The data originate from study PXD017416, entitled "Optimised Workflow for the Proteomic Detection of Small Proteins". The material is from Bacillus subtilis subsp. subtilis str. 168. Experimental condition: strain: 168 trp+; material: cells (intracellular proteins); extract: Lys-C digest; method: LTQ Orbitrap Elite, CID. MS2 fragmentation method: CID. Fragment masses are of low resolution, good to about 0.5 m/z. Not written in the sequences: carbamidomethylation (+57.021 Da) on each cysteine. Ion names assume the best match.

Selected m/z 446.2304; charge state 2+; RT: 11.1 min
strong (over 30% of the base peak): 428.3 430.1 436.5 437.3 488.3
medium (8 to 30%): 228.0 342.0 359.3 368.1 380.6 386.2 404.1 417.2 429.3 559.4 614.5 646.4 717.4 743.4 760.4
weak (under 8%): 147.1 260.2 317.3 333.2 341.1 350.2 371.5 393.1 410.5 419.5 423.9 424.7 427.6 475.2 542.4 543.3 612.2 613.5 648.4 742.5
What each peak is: 147.1 [a(2)] | 228.0 [b(3)-H2O] | 333.2 [b(4)] | 359.3 [y(7)^2] | 386.2 [b(5)-H2O] | 404.1 [b(5)] | 417.2 [y(3)] | 437.3 [precursor-H2O^2] | 475.2 [b(6)] | 488.3 [y(4)] | 542.4 [y(5)-NH3] | 559.4 [y(5)] | 646.4 [y(6)] | 717.4 [y(7)] | 742.5 [b(8)-H2O] | 743.4 [b(8)-NH3] | 760.4 [b(8)]
First choice: SSASAAERL
Estimated probability: 0.99
Modifications: none
Elemental formula: C35H62N12O15
Monoisotopic mass: 890.4458 Da
Precursor mass error: +0.5 ppm
Protein: Large ribosomal subunit protein bL33B (rpmGB, Q06798)